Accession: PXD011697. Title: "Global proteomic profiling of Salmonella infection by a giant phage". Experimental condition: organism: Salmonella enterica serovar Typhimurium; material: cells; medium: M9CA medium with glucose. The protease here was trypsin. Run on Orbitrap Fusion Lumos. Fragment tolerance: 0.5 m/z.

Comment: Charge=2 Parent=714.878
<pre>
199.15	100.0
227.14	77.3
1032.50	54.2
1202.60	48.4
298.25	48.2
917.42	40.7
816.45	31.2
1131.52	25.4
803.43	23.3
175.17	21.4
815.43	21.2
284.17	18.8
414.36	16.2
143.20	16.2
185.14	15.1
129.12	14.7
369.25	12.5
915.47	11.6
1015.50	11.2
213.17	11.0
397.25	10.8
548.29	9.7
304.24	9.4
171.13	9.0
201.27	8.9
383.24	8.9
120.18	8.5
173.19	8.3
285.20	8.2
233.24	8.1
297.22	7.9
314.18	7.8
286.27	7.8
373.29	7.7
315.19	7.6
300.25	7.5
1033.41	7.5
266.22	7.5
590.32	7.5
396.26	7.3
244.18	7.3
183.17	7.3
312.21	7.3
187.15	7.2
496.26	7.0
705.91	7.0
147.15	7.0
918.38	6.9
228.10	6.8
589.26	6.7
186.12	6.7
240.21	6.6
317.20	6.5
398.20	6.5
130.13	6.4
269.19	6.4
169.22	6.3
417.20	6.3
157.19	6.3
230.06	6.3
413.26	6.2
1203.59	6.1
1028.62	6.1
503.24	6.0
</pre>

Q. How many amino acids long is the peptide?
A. 13 residues in total.

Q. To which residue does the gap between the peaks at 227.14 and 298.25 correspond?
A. Between the peaks lies a gap of 71.11, matching alanine (A), for which the residue mass is 71.04.

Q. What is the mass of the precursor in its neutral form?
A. The calculation (m/z − 1.00728) × 2 returns 1427.741 Da.

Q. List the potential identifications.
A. IIAVDNSPAMIER
Certainty: 0.99
Competing matches: none close

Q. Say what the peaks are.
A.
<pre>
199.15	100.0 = a2
227.14	77.3 = b2
1032.50	54.2 = y9
1202.60	48.4 = y11
298.25	48.2 = b3
917.42	40.7 = y8
816.45	31.2 = ?
1131.52	25.4 = y10
803.43	23.3 = y7
175.17	21.4 = y1
815.43	21.2 = ?
284.17	18.8 = ?
414.36	16.2 = ?
143.20	16.2 = ?
185.14	15.1 = ?
129.12	14.7 = ?
369.25	12.5 = a4
915.47	11.6 = ?
1015.50	11.2 = y9-NH3
213.17	11.0 = ?
397.25	10.8 = b4
548.29	9.7 = y4
304.24	9.4 = y2
171.13	9.0 = ?
201.27	8.9 = ?
383.24	8.9 = ?
120.18	8.5 = ?
173.19	8.3 = ?
285.20	8.2 = ?
233.24	8.1 = ?
297.22	7.9 = ?
314.18	7.8 = ?
286.27	7.8 = ?
373.29	7.7 = ?
315.19	7.6 = ?
300.25	7.5 = ?
1033.41	7.5 = y9 13C
266.22	7.5 = ?
590.32	7.5 = ?
396.26	7.3 = ?
244.18	7.3 = ?
183.17	7.3 = ?
312.21	7.3 = ?
187.15	7.2 = ?
496.26	7.0 = ?
705.91	7.0 = parent-H2O(2+)
147.15	7.0 = ?
918.38	6.9 = y8 13C
228.10	6.8 = ?
589.26	6.7 = ?
186.12	6.7 = ?
240.21	6.6 = ?
317.20	6.5 = ?
398.20	6.5 = ?
130.13	6.4 = ?
269.19	6.4 = ?
169.22	6.3 = ?
417.20	6.3 = y3
157.19	6.3 = y1-H2O
230.06	6.3 = ?
413.26	6.2 = ?
1203.59	6.1 = y11 13C
1028.62	6.1 = ?
503.24	6.0 = ?
</pre>

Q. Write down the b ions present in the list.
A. b2, b3 and b4.

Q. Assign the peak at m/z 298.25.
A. Ion b3 is the peak at m/z 298.25: the first 3 residues (IIA), charge 1+.